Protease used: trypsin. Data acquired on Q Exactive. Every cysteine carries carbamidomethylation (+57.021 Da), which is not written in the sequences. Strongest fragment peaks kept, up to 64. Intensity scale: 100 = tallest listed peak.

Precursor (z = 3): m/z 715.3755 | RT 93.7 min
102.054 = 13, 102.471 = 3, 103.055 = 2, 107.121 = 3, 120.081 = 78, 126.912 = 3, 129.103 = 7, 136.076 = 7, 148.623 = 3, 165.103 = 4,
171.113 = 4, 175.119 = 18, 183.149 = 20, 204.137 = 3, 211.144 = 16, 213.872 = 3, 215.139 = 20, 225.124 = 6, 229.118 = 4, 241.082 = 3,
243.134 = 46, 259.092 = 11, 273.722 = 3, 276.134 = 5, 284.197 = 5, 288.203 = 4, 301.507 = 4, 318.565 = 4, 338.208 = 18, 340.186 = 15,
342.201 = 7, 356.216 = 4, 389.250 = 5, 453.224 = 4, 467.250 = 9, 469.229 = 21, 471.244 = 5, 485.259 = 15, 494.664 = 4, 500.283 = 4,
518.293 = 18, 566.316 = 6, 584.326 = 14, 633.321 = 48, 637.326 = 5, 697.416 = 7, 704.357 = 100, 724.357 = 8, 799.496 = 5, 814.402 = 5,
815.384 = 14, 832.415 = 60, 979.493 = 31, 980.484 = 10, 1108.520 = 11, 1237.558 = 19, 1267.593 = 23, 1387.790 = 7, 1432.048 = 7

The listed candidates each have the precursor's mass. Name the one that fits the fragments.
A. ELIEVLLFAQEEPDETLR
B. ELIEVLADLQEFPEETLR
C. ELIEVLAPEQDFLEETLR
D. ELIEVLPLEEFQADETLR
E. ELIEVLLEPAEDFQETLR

Result: D, ELIEVLPLEEFQADETLR. The b and y ion matches total 11 for A, 10 for B, 10 for C, 16 for D and 11 for E.

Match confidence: 0.99
Labelled peaks:
ion	m/z
a1	102.054
imm F	120.081
y1	175.119
int LP-CO	183.149
int LP	211.144
a2	215.139
b2-H2O	225.124
int EV	229.118
int EE-H2O	241.082
b2	243.134
int EE	259.092
int FQ	276.134
y2	288.203
b3-H2O	338.208
int PLE	340.186
int IEV	342.201
b3	356.216
y3	389.250
b4-H2O	467.250
int PLEE	469.229
b4	485.259
y4-H2O	500.283
y4	518.293
b5-H2O	566.316
b5	584.326
y5	633.321
b6	697.416
y6	704.357
y12(2+)	724.357
y7-H2O	814.402
y7-NH3	815.384
y7	832.415
y8	979.493
y9	1108.520
y10	1237.558